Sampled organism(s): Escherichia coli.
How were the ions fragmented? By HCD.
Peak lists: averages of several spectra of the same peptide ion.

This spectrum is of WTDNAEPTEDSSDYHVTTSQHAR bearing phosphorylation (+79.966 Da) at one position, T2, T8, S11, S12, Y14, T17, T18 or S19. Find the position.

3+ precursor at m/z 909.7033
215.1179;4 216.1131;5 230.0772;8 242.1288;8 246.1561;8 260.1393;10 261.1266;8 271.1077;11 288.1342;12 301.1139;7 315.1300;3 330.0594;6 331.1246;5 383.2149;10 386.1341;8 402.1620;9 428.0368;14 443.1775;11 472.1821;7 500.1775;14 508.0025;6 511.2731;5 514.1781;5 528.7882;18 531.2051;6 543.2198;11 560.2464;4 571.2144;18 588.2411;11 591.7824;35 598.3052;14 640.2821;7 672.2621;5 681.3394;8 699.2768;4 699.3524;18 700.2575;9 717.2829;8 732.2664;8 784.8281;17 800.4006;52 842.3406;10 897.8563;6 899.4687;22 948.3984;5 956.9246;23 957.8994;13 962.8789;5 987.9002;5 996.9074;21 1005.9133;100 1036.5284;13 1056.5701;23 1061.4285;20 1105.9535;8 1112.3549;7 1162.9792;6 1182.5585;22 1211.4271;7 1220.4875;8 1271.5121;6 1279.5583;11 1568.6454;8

A modification at Y14 accounts for y10^2 at 640.2821 and y10 at 1279.5583, whereas one at S12 does not. ion(s): y10^2 at 640.2821 and y10 at 1279.5583 | fits: Y14 | does not fit: S11. The ions y7 at 800.4006, y8 at 899.4687 and y9 at 1036.5284 fit Y14 and not T17. With the modification at Y14, the peptide reads WTDNAEPTEDSSDY(+79.97)HVTTSQHAR.

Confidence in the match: 95%
Interpreted peaks: 246.1561 is y2 | 383.2149 is y3 | 511.2731 is y4 | 598.3052 is y5 | 699.3524 is y6 | 800.4006 is y7 | 899.4687 is y8 | 1036.5284 is y9 | 1279.5583 is y10 | 640.2821 is y10^2 | 1568.6454 is y13 | 784.8281 is y13^2 | 842.3406 is y14^2 | 1005.9133 is y17^2 | 1105.9535 is y19^2 | 1162.9792 is y20^2 | 1220.4875 is y21^2 | 288.1342 is b2 | 588.2411 is b5 | 717.2829 is b6 | 681.3394 is y6-H2O | 897.8563 is y15-H2O^2 | 996.9074 is y17-H2O^2 | 1061.4285 is y18-H2O^2 | 500.1775 is b4-NH3 | 571.2144 is b5-NH3 | 699.2768 is b6-H2O | 700.2575 is b6-NH3 | 260.1393 is a2 | 560.2464 is a5 | 230.0772 is int DN | 301.1139 is int DNA | 315.1300 is int NAE | 331.1246 is int TDN | 402.1620 is int TDNA | 443.1775 is int PTED